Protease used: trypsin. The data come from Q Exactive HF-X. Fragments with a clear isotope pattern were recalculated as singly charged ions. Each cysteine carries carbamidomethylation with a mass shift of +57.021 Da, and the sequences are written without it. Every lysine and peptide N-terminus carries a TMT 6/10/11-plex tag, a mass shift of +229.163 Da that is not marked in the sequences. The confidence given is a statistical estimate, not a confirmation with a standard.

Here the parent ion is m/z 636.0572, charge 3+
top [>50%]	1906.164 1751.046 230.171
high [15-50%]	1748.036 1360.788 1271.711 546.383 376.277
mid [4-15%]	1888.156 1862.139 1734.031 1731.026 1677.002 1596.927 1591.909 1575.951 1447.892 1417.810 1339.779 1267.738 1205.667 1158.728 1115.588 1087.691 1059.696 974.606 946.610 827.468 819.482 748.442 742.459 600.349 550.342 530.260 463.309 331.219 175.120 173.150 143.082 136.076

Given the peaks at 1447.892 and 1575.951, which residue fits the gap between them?
Gap 128.059: glutamine (Q), residue mass 128.059.

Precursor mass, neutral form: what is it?
That works out to 1905.150 Da: (m/z − 1.00728) × 3.

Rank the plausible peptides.
#1 TQGTKIASDGLK, 0.99

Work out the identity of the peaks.
230.171 is intact tag, 331.219 is b1, 376.277 is y1, 546.383 is y3, 748.442 is y5, 819.482 is y6, 946.610 is a5, 974.606 is b5, 1059.696 is a6, 1087.691 is b6, 1158.728 is b7, 1360.788 is b9, 1417.810 is b10, 1447.892 is y10, 1575.951 is y11, 1906.164 is precursor

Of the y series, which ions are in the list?
y1, y3, y5, y6, y10 and y11.

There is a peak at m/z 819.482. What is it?
The peak at m/z 819.482 is the ion y6, which here means the last 6 residues (ASDGLK), charge 1+.

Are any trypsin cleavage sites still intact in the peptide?
Missed cleavages: 1; C-terminal to K5.